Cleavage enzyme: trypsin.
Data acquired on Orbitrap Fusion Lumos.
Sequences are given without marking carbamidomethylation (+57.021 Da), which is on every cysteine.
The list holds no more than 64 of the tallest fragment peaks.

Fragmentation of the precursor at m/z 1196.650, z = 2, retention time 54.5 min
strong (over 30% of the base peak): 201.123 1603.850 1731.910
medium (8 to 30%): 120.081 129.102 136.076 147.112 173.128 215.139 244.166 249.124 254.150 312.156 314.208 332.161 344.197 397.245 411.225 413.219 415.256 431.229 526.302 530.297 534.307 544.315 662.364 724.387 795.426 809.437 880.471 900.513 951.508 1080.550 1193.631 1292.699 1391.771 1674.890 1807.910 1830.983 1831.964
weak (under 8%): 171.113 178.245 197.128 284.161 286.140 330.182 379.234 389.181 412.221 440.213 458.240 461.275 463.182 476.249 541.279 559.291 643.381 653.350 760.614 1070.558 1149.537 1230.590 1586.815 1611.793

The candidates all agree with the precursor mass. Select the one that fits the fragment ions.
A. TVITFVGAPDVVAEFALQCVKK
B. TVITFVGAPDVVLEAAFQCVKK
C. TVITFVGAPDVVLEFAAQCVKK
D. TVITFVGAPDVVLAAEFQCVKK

B.

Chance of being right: 99%
Annotated peaks: {"120.081": "imm. F", "129.102": "y1-H2O", "147.112": "y1", "173.128": "a2", "197.128": "internal IT-H2O", "201.123": "b2", "215.139": "internal IT", "249.124": "internal TF", "312.156": "internal PDV", "314.208": "b3", "397.245": "b4-H2O", "411.225": "internal PDVV", "415.256": "b4", "461.275": "internal VITF", "534.307": "y4", "544.315": "b5-H2O", "643.381": "b6-H2O", "653.350": "internal PDVVLE", "662.364": "y5", "809.437": "y6", "880.471": "y7", "951.508": "y8", "1080.550": "y9", "1193.631": "y10", "1292.699": "y11", "1391.771": "y12", "1586.815": "y14-NH3", "1603.850": "y14", "1674.890": "y15", "1731.910": "y16", "1830.983": "y17"}